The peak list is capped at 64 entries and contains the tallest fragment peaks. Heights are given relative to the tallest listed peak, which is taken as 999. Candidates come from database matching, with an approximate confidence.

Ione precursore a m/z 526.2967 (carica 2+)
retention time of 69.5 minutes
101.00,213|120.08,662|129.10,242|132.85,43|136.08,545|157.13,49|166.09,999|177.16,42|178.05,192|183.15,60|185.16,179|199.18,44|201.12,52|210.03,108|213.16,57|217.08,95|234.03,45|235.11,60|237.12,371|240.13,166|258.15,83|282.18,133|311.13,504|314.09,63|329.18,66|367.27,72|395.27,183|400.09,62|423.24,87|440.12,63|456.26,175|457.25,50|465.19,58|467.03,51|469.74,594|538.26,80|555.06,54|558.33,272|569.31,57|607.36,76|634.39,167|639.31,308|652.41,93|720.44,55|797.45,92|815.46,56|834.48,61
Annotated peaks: 120.08 F immonium | 136.08 Y immonium | 166.09 y1 | 235.11 int(YA) | 237.12 y2 | 240.13 b2-H2O | 258.15 b2 | 282.18 int(PLA) | 395.27 int(PLAL) | 558.33 int(PLALY) | 634.39 b6-H2O | 652.41 b6 | 797.45 b7-H2O | 815.46 b7
Candidate: EKPLALYAF
Confidence in the match: 0.98
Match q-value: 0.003
Termini: one end was not made by the enzyme

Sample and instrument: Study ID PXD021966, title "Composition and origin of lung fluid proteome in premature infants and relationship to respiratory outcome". In terms of species, the sample is from Homo sapiens. Experimental condition: material: tracheal aspirate; clinical group: intubated premature infant with lung injury. Digestion: trypsin. Fragment spectra were generated by HCD and measured on Q Exactive.